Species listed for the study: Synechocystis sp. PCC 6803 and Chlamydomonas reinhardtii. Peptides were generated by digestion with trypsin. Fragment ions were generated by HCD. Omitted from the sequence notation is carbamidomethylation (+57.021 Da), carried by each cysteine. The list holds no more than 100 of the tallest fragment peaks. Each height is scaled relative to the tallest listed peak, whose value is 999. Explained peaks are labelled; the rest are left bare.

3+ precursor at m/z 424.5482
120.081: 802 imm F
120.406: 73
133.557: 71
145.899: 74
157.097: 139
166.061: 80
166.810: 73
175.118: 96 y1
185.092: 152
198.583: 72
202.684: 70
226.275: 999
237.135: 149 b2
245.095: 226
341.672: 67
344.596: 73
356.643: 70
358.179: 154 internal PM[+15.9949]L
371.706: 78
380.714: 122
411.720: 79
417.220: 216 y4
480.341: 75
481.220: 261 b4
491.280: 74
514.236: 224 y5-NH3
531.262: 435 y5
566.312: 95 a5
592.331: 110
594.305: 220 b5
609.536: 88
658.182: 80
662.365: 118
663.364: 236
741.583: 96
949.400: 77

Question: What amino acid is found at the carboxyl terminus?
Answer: Arginine [R].

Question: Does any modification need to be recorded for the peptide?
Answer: Yes. What should be reported: oxidation on M4.

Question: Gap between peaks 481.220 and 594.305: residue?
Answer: Here the gap is 113.085, a match for leucine or isoleucine (L/I) with its residue mass of 113.084.

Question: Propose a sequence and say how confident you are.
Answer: VHPM[+15.9949]LFNGANR
P(correct): 99%

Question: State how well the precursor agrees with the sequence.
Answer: The error is -1.0 ppm relative to the theoretical m/z of 424.5486.

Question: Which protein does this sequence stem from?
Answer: Uncharacterized protein (CHLRE_08g368500v5, A8J450, Chlamydomonas reinhardtii), residues 105 to 115.

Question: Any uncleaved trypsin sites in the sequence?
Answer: Count: 0.